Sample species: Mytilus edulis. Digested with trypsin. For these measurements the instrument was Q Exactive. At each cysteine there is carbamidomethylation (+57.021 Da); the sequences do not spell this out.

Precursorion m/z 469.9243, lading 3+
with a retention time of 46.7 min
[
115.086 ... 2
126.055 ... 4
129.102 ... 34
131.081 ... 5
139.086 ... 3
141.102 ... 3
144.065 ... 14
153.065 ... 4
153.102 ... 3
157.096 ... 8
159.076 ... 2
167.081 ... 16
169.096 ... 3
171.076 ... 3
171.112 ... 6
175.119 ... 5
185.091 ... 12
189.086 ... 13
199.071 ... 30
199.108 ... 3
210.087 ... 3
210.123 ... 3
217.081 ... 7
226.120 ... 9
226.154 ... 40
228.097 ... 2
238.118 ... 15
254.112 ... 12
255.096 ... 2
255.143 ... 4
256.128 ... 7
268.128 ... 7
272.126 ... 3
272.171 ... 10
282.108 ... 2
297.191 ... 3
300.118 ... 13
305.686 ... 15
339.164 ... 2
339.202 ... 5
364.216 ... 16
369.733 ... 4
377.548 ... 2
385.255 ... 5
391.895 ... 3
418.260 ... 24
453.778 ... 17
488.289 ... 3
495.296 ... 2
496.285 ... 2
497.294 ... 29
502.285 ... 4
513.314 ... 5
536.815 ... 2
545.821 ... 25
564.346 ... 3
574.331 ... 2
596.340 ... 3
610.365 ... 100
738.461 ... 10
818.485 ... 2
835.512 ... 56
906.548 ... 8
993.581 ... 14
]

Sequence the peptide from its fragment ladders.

The precursor's neutral mass is 1406.751 Da, given m/z 469.9243 and charge 3+.

y series, C-terminal residue first, counted from water plus a proton (19.018):
y1 175.119: +156.101 = R
y2 272.171: +97.052 = P
y3 385.255: +113.084 = L/I
y4 513.314: +128.059 = Q
y5 610.365: +97.051 = P
y6 738.461: +128.096 = K
y7 835.512: +97.051 = P
y8 906.548: +71.036 = A
y9 993.581: +87.033 = S
Subtracting the last y ion from MH+: 414.18 = an open gap

What the steps support is <414.18>SAPKPQLPR; they leave the rest open. L stands for leucine or isoleucine, which have the same mass.

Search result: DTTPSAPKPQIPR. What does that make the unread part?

414.18 Da is DTTP, whose residues add up to 414.175.
Total: 1406.752 Da calculated, 1406.751 Da from the precursor.

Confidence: 0.99
Peaks accounted for: 131.081 is internal SA-CO; 141.102 is internal AP-CO; 157.096 is internal PS-CO; 159.076 is internal SA; 167.081 is internal PS-H2O; 169.096 is internal AP; 171.112 is internal TP-CO; 175.119 is y1; 185.091 is internal PS; 189.086 is a2; 199.071 is b2-H2O; 199.108 is internal TP; 217.081 is b2; 226.120 is internal PQ; 226.154 is internal PK; 238.118 is internal PSA-H2O; 255.143 is y2-NH3; 256.128 is internal PSA; 272.171 is y2; 297.191 is internal APK; 300.118 is b3-H2O; 305.686 is y5++; 339.202 is internal PQI; 364.216 is y10+++; 369.733 is y6++; 385.255 is y3; 418.260 is y7++; 453.778 is y8++; 488.289 is y9-H2O++; 496.285 is y4-NH3; 497.294 is y9++; 513.314 is y4; 536.815 is y10-H2O++; 545.821 is y10++; 564.346 is internal PKPQI; 596.340 is y11++; 610.365 is y5; 738.461 is y6; 818.485 is y7-NH3; 835.512 is y7; 906.548 is y8; 993.581 is y9